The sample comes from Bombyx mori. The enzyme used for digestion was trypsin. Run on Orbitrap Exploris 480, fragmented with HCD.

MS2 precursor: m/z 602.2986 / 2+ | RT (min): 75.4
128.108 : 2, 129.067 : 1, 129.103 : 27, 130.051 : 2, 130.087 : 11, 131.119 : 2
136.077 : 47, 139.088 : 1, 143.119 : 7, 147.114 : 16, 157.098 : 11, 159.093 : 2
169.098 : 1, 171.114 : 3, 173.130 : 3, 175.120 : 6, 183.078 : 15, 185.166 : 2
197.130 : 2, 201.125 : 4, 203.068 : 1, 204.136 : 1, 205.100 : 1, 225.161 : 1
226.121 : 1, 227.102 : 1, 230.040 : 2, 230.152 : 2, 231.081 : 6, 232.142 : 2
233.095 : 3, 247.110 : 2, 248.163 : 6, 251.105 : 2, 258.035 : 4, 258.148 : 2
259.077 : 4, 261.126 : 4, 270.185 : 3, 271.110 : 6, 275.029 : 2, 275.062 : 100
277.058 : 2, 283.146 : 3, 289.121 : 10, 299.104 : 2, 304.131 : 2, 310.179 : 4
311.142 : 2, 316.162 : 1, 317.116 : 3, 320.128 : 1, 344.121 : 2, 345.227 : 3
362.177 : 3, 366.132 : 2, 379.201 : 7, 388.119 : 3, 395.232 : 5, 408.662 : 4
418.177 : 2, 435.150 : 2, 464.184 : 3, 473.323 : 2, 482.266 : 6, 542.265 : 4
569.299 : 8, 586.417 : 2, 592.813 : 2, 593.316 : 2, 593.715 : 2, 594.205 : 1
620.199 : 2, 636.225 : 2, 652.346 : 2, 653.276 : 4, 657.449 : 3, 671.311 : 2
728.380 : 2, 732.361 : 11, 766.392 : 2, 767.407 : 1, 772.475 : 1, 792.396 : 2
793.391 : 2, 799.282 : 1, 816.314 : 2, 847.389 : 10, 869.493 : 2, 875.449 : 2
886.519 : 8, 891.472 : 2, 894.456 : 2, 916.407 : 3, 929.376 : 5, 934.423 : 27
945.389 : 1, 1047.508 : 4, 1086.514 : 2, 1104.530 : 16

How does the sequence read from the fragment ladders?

Taking the precursor at m/z 602.2986 with its charge of 2+, we get a neutral mass of 1202.583 Da.

y ladder (C-terminus first), start = water + proton (19.018):
y1 147.114: +128.096 = K
y2 248.163: +101.049 = T
y3 395.232: +147.069 = F
y4 482.266: +87.034 = S
y5 569.299: +87.033 = S
y6 732.361: +163.062 = Y
y7 847.389: +115.028 = D
y8 934.423: +87.034 = S
y9 1047.508: +113.085 = L/I
y10 1104.530: +57.022 = G
MH+ - last y ion: 99.06 = V

b series, N-terminal end first, starting from the mass of a proton (1.007):
b? 157.098: +156.091 = a gap that fits R, or G + V (order open)
b? 270.185: +113.087 = L/I

Peptide match VGLSDYSSFTK; calc. mass 1202.582 Da. Note that the steps do not separate L from I.

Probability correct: 90%
Peak annotations:
a2: 129.10
y1-NH3: 130.09
imm. Y: 136.08
b2-H2O: 139.09
GL-CO internal: 143.12
y1: 147.11
b2: 157.10
GL internal: 171.11
LS-CO internal: 173.13
LS internal: 201.13
SD internal: 203.07
y2-H2O: 230.15
YS-H2O internal: 233.10
y2: 248.16
YS internal: 251.11
GLS internal: 258.15
b3: 270.19
SDY internal: 366.13
y3: 395.23
y4: 482.27
y5: 569.30
y6: 732.36
y7: 847.39
y8-H2O: 916.41
y8: 934.42
y9: 1047.51
y10-H2O: 1086.51
y10: 1104.53